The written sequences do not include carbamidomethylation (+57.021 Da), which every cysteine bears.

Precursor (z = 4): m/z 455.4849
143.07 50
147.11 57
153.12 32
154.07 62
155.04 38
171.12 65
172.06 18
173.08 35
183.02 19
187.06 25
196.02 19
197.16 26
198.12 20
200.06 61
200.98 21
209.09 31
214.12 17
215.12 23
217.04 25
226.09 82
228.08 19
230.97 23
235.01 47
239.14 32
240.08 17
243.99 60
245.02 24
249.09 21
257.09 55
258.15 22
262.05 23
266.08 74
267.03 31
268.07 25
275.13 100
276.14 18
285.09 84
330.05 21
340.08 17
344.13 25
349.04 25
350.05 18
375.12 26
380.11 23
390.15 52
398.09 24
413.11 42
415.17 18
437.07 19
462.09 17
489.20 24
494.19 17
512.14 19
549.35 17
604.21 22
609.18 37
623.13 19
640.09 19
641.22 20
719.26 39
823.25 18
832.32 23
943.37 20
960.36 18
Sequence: LSM(+15.99)NLFHQIDDVDKK
Match confidence: confident
Mods: oxidation on M3; Formula: C79H127N21O26S; Calculated mass: 1817.8982 Da; Error: +6.8 ppm; Protein: Uncharacterized protein ORF125 (ORF125, F1D1E8); Protein positions: 86-100
Fragment ions: 147.11 is y1, 173.08 is a2, 183.02 is b2-H2O, 257.09 is y2-H2O, 275.13 is y2, 330.05 is b3-H2O, 390.15 is y3, 462.09 is b4, 489.20 is y4, 494.19 is b8^2, 549.35 is y9^2, 604.21 is y5, 623.13 is y10^2, 719.26 is y6, 832.32 is y7, 960.36 is y8

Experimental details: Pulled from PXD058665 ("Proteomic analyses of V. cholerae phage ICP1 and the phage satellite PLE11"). The study's record names Vibrio cholerae O1 biovar El Tor str. N16961 and Vibrio phage ICP1_2006_E. Enzyme used for proteolysis: trypsin. Instrument: Orbitrap Fusion Lumos, HCD. MS2 resolution: low (0.5 m/z tolerance).